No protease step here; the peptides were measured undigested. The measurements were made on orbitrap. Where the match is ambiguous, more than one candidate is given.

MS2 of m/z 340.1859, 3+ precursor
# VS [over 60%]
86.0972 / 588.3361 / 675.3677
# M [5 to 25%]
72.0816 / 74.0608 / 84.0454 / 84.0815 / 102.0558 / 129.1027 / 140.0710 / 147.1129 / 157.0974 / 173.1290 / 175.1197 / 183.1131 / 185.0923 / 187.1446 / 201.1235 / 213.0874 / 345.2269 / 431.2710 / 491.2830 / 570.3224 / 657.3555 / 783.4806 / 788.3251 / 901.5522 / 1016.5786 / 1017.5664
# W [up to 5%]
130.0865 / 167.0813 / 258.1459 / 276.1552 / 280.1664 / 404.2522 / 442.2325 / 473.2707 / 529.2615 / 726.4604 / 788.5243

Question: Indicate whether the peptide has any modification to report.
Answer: No modifications to list.

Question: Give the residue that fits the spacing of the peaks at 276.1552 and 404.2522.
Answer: With a residue mass of 128.0950, lysine (K) matches the gap of 128.0970.

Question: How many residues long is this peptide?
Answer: 9 residues in total.

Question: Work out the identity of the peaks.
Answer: y1 2+ 74.0608 | immonium E-H2O 84.0454 | immonium K-NH3 84.0815 | immonium L/I 86.0972 | a1 102.0558 | y1-H2O 129.1027 | y1-NH3 130.0865 | y1 147.1129 | internal SP-CO 157.0974 | internal SP-H2O 167.0813 | internal IS-CO 173.1290 | internal IS-H2O 183.1131 | internal SP 185.0923 | internal IS 201.1235 | b2-H2O 213.0874 | y2-H2O 258.1459 | y2 276.1552 | y3 404.2522 | internal PSKE 442.2325 | y4-H2O 473.2707 | y4 491.2830 | y5-H2O 570.3224 | y5 588.3361 | y6-H2O 657.3555 | y6 675.3677

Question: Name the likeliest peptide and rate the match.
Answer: ETISPSKEK (confidence 99%)